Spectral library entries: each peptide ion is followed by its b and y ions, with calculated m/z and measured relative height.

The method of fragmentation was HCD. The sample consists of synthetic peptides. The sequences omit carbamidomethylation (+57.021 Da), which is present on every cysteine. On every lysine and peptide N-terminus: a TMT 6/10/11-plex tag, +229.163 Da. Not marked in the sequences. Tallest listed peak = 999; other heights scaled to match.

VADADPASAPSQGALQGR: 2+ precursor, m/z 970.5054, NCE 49
175.119	320	y1
232.140	120	y2
329.239	719	b1
360.199	90	y3
400.276	310	b2
457.246	30	y9^2
473.283	60	y4
515.303	999	b3
536.281	30	y11^2
544.320	50	y5
586.340	160	b4
601.342	80	y6
701.367	979	b5
729.400	30	y7
798.419	50	b6
816.432	20	y8
869.457	60	b7
913.485	100	y9
956.489	40	b8
984.522	40	y10
1142.591	10	y12
1239.644	190	y13

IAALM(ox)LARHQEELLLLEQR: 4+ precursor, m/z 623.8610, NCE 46
175.119	360	y1
303.178	629	y2
343.254	280	b1
414.291	460	b2
432.220	280	y3
450.934	60	b10^3
485.328	999	b3
493.948	70	b11^3
536.962	50	b12^3
543.339	230	b8^2
545.304	639	y4
598.413	669	b4
611.868	240	b9^2
658.388	759	y5
675.898	80	b10^2
740.419	90	b11^2
745.448	110	b5
771.472	410	y6
773.442	310	b18^3
804.940	180	b12^2
874.494	40	y14^2
884.556	140	y7
929.569	30	b7
1013.599	60	y8
1142.642	40	y9
1270.700	40	y10

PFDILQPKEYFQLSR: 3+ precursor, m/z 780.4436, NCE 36
175.119	350	y1
262.151	80	y2
327.223	10	b1
375.235	60	y3
474.291	90	b2
503.294	60	y4
589.318	999	b3
650.362	90	y5
698.893	599	y9^2
702.402	450	b4
762.922	140	y10^2
763.953	210	b9^2
813.425	180	y6
815.486	350	b5
819.464	130	y11^2
876.006	500	y12^2
919.019	140	b11^2
933.520	110	y13^2
942.468	90	y7
943.545	290	b6
983.048	180	b12^2
1007.054	60	y14^2
1039.590	50	b13^2
1040.598	20	b7
1083.106	220	b14^2
1299.726	30	y8
1396.779	320	y9
1524.837	70	y10
1637.921	50	y11
1751.005	10	y12